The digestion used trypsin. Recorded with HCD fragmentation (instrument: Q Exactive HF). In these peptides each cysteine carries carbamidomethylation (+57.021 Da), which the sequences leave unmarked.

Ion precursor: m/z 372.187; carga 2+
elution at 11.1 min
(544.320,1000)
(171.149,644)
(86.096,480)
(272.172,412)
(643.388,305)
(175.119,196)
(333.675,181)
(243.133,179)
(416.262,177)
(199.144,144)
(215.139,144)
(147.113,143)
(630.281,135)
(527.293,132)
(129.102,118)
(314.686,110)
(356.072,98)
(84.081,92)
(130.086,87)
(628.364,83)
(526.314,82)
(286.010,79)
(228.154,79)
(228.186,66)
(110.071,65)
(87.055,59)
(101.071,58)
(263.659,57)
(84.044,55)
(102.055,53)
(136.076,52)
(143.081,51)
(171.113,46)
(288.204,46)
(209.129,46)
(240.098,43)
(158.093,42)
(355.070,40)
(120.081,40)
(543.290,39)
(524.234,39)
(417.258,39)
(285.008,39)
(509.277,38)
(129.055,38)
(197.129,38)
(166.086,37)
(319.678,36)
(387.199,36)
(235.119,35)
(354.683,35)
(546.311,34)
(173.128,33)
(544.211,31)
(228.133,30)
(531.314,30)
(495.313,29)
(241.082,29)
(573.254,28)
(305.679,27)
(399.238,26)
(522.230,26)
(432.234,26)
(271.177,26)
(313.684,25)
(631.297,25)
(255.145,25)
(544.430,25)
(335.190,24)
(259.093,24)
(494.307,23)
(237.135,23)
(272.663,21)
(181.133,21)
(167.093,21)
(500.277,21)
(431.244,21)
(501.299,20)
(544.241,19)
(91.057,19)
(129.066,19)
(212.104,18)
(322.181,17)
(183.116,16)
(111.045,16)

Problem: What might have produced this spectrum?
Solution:
1. LGEGDPR	95%

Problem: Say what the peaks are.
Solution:
84.044,E-H2O immonium
86.096,L/I immonium
102.055,E immonium
158.093,y1-NH3
171.113,b2
175.119,y1
255.145,y2-NH3
272.172,y2
387.199,y3
630.281,y6